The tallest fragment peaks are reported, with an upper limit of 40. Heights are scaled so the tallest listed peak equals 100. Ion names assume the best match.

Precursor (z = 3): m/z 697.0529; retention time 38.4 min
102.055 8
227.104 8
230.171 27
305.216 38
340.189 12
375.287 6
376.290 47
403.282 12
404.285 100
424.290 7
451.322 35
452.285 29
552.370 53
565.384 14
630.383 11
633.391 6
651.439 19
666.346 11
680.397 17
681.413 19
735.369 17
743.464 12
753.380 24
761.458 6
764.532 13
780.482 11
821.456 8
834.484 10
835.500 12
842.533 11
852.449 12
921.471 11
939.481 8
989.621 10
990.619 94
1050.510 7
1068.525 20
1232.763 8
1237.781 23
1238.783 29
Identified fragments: 552.370 [y2] | 305.216 [cleaved tag] | 451.322 [y1] | 753.380 [b4] | 1068.525 [b7] | 681.413 [y3] | 735.369 [b4-H2O] | 852.449 [b5] | 666.346 [b3] | 780.482 [y4] | 921.471 [b6-H2O] | 939.481 [b6] | 102.055 [imm. E] | 1050.510 [b7-H2O]
Assignment: (tmtpro)-METSVSEIQVETK(tmtpro)
Probability: 99%
PTMs: a TMTpro tag on the N-terminus and a TMTpro tag on K13
Precursor error: +4.7 ppm
Share of listed intensity explained: 33%
Bond coverage: 9 of 12
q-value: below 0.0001
Neutral mass: 2088.137 Da
Order not fixed by the main ion series: M1-T3, I8-Q9

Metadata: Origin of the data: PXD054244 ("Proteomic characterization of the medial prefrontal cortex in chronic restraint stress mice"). In terms of species, the sample is from Mus musculus. Protein digestion was performed with trypsin. Tandem mass spectra were obtained on Orbitrap Fusion Lumos.